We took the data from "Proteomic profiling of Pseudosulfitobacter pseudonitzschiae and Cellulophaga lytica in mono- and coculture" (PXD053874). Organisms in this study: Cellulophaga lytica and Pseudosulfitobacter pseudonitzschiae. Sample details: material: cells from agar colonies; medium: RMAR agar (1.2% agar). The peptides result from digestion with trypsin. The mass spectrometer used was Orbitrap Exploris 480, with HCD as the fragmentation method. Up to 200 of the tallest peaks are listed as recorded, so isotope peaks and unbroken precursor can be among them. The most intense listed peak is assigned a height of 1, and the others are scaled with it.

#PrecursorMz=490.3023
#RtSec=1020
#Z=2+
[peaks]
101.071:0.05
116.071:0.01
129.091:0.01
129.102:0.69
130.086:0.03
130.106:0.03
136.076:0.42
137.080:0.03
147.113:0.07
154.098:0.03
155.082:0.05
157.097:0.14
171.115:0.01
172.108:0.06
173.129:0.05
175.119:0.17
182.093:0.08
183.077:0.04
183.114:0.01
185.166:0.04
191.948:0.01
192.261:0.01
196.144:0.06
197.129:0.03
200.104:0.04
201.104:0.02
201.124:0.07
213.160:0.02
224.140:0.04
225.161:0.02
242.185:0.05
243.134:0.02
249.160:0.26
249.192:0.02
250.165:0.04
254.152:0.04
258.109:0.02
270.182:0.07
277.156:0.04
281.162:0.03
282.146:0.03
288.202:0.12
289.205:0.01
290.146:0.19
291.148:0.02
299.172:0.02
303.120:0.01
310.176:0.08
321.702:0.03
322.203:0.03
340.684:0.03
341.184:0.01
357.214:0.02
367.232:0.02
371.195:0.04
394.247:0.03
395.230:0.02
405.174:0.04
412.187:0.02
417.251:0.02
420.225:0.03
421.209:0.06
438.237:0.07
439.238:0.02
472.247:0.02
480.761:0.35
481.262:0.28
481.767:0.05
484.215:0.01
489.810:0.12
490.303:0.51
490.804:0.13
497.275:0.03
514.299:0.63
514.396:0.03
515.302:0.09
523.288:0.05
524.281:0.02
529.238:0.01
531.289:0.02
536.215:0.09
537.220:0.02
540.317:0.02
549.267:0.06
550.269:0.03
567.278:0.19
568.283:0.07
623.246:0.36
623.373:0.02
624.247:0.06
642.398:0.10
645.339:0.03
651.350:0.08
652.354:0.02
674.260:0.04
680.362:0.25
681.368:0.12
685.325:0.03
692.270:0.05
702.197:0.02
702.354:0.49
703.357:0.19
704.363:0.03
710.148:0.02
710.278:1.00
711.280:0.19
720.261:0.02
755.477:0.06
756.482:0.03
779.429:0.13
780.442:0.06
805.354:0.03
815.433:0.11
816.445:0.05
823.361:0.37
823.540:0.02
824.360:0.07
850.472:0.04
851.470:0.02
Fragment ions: 175.119 -> y1+; 417.251 -> y3+; 514.299 -> y4+; 642.398 -> y5+; 321.702 -> y5++; 755.477 -> y6+; 497.275 -> y4-NH3+; 394.247 -> b7-H2O++; 197.129 -> a2+; 490.303 -> p++; 101.071 -> imm Q; 490.804 -> p++ 13C; 515.302 -> y4+ 13C; 756.482 -> y6+ 13C
Top hit: (-17.03)-QILKPLER (prob. 90%)
Formula: C45H78N12O12; Calculated monoisotopic mass: 978.5862 Da; Error: +3.9 ppm; Bond coverage: 5 of 7; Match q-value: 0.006; Source protein: Cytochrome c class I (Celly_2052, F0RE99); Residues the ladder does not order: Q1-I2, L6-E7
Probable co-eluting peptide: QAVLEQYK, charge 2, m/z 489.77; its peaks: 147.113 -> y1+; 200.104 -> b2+; 299.172 -> b3+; 310.176 -> y2+; 438.237 -> y3+; 567.278 -> y4+; 680.362 -> y5+; 779.429 -> y6+; 850.472 -> y7+